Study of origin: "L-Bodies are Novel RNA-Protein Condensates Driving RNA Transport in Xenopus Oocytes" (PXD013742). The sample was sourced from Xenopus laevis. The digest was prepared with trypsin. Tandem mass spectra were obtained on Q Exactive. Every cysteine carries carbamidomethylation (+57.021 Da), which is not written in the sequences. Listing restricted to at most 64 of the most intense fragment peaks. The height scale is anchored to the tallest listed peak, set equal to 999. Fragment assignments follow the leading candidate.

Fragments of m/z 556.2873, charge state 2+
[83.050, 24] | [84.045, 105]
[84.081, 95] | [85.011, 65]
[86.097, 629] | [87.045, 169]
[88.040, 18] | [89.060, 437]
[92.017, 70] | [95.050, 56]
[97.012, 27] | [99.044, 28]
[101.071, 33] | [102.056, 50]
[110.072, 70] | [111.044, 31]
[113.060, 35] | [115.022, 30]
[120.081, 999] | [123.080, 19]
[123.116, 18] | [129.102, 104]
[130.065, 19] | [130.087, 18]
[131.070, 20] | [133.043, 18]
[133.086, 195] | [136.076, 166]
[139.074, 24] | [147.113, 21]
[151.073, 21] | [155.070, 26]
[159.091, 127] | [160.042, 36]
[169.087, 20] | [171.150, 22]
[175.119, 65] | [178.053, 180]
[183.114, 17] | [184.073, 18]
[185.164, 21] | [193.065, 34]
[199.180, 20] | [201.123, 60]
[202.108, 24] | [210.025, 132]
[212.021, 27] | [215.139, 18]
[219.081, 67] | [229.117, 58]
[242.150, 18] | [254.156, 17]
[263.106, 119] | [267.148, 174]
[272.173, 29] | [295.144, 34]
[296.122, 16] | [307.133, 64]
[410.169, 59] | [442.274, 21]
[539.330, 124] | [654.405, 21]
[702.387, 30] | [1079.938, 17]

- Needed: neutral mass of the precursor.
  First m/z − 1.00728, then × 2: 1110.560 Da.

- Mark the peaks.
  y1 175.119 | y4 442.274 | y5 539.330 | y6 702.387 | b2 295.144 | b3 410.169 | a2 267.148 | Imm-L/I 86.097 | Imm-D 88.040 | Imm-F 120.081 | Imm-Y 136.076

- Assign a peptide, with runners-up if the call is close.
  FFDYPPLGR [0.90]